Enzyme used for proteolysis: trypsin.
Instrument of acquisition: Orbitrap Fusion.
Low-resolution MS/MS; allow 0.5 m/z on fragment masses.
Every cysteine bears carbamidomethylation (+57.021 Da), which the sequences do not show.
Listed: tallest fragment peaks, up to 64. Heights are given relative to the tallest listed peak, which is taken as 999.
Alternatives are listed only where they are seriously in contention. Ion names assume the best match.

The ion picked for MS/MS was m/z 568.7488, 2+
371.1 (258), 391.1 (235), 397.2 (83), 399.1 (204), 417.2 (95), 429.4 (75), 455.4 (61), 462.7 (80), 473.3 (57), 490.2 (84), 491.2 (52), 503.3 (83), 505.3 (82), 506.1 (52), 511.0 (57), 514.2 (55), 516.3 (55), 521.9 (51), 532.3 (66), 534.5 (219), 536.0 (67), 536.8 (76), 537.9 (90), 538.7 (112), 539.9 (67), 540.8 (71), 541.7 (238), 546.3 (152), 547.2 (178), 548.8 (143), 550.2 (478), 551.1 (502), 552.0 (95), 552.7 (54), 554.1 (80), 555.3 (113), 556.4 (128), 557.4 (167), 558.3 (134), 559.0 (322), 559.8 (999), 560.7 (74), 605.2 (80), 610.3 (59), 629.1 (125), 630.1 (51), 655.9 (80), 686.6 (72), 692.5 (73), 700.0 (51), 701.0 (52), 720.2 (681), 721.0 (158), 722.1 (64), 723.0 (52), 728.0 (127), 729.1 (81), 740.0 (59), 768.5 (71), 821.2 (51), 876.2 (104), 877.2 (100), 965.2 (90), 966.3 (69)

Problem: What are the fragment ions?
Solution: 391.1 y3 +SER | 490.2 y4 +V | 605.2 y5 +D | 720.2 y6 +D | 876.2 y8 +GV | 417.2 b4 | 532.3 b5 +D | 399.1 b4-H2O | 514.2 b5-H2O | 629.1 b6-H2O | 559.8 precursor-H2O²⁺ | 630.1 b6-H2O+i | 721.0 y6+i

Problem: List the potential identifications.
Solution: EMGVDDVSER - almost certain, 99%

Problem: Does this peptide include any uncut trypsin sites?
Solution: There are none.

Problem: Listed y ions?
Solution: y3, y4, y5, y6 and y8.

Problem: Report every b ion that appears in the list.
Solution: b4 and b5.